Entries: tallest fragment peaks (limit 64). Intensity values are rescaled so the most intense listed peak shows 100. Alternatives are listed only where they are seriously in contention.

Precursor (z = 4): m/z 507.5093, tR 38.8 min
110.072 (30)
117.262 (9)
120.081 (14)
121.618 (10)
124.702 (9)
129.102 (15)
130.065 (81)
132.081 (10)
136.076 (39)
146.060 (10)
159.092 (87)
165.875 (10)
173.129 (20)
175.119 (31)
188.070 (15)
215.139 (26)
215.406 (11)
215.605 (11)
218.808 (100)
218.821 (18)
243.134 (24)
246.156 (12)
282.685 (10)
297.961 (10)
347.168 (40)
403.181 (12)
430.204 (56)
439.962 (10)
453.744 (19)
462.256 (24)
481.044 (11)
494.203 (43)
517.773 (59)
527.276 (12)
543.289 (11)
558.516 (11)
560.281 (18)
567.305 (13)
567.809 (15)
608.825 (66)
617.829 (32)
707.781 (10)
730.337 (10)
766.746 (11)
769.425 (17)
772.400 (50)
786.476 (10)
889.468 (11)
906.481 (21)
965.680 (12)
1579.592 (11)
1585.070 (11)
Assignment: TLRPETAHQVTWLM(+15.99)GDR
Assignment confidence: 99%
Monoisotopic mass: 2026.0054 Da
Share of listed intensity explained: 46%
Precursor neutral mass: 2026.008 Da
Peptide ends: one end was not made by the enzyme
Marked peaks:
imm H	110.072
imm W	159.092
y1	175.119
b2	215.139
y3	347.168
y4-CH4SO	430.204
b8(2+)	453.744
y4	494.203
b9(2+)	517.773
y5-CH4SO	543.289
b10(2+)	567.305
b10(2+) iso1	567.809
b11-H2O(2+)	608.825
b11(2+)	617.829
b7	769.425
b8	906.481

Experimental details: enzyme=trypsin. The instrument in this experiment was Q Exactive; ions were fragmented by HCD.